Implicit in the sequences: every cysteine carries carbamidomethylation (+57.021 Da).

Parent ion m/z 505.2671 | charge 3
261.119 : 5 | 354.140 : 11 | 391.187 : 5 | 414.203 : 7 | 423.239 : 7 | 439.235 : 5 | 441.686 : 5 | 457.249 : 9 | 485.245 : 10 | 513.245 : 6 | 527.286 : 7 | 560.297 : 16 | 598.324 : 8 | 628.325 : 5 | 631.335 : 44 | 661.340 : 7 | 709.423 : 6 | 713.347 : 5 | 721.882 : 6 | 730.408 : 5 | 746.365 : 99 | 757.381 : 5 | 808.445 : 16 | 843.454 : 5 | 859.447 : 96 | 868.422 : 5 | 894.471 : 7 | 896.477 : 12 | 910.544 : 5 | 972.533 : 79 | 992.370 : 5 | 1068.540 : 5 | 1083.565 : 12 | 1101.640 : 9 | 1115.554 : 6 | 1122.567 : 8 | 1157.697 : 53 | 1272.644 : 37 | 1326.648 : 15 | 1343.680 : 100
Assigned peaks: y12+ (1343.680), y6+ (746.365), y7+ (859.447), y8+ (972.533), y5+ (631.335), y11+ (1272.644), y4+ (560.297), y12-NH3+ (1326.648), y9-NH3+ (1083.565), y3+ (423.239), b5+ (414.203), b13-H2O++ (661.340), y13++ (721.882)
Hits:
- AVADGQLLDAHFTR, high
Molecular formula: C66H104N20O21
Monoisotopic mass: 1512.7685 Da
Bonds covered: 10 of 13
Order not shown by the fragments: D4-G5, F12-R14

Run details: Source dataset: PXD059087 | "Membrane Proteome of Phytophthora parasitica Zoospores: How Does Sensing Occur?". Material from Phytophthora nicotianae was analysed. Flagella and cell bodies separated, membrane proteins enriched (Mem-PER kit), SDS-PAGE gel bands trypsin-digested, C18 desalted; nanoElute C18 Aurora column, timsTOF Pro, positive DDA-PASEF, PEAKS label-free quantification. Conditions of this sample: material: zoospore flagella membrane fraction; time: zoospore stage; medium: V8 liquid medium, then 2% water agar for 7 days, zoospores released in water; extract: membrane-enriched (Mem-PER), SDS-PAGE gel band in-gel tryptic digest. Protease for the digest: trypsin. Acquisition was done on timsTOF Pro.